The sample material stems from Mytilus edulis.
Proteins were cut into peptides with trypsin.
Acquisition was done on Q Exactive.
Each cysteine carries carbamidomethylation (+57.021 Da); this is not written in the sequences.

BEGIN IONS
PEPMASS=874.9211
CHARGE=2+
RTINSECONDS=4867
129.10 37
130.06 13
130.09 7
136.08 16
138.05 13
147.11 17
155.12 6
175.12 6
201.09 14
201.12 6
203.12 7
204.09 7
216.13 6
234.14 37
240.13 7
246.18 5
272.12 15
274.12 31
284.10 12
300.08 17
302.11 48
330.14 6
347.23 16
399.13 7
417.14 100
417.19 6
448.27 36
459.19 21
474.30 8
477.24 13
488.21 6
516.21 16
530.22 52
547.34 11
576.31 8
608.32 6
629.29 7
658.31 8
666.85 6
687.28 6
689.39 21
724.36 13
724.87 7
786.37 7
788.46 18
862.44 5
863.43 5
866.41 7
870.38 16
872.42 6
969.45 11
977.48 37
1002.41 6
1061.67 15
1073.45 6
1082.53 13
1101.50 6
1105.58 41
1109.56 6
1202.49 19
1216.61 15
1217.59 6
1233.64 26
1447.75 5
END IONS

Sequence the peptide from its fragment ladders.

Precursor at m/z 874.9211 and 2+, hence neutral mass 1747.828 Da.

From a start of water plus a proton (19.018), the y ions read from the C-terminal end:
y1 147.11: +128.09 = K
y2 234.14: +87.03 = S
y3 347.23: +113.09 = L/I
y4 448.27: +101.04 = T
y5 547.34: +99.07 = V
y? 862.44: +315.10 = a gap (residues unknown)
y? 977.48: +115.04 = D
y? 1105.58: +128.10 = K
y? 1233.64: +128.06 = Q
Remaining mass between the last y ion and MH+: 515.19 = a gap (residues unknown)

Take a proton (1.007) as the start and read the b series from the N-terminus:
b2 302.11: +301.10 = a gap that could be D + W
b3 417.14: +115.03 = D
b4 516.21: +99.07 = V
b? 1002.41: +486.20 = a gap (residues unknown)
b? 1073.45: +71.04 = A
b? 1202.49: +129.04 = E

From b 1002.41, y 862.44 and the neutral mass: 115.01 = D

Reading, N- to C-terminus: [301.10 Da]DVQKDDAEVTLSK (unresolved stretches are given as masses). Each L may be isoleucine.

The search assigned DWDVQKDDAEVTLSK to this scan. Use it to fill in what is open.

DW accounts for the 301.10 gap (calc. 301.106).
The whole peptide comes to 1747.826 Da, against 1747.828 measured.

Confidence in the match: confident, 99%
Fragment assignments: 147.11 y1 | 234.14 y2 | 347.23 y3 | 448.27 y4 | 547.34 y5 | 862.44 y8 | 977.48 y9 | 1105.58 y10 | 1233.64 y11 | 666.85 y12²⁺ | 724.36 y13²⁺ | 302.11 b2 | 417.14 b3 | 516.21 b4 | 1002.41 b8 | 1073.45 b9 | 1202.49 b10 | 129.10 y1-H2O | 130.09 y1-NH3 | 216.13 y2-H2O | 1216.61 y11-NH3 | 608.32 y11-H2O²⁺ | 284.10 b2-H2O | 399.13 b3-H2O | 274.12 a2 | 488.21 a4 | 866.41 precursor-NH3²⁺ | 201.09 int AE | 201.12 int VT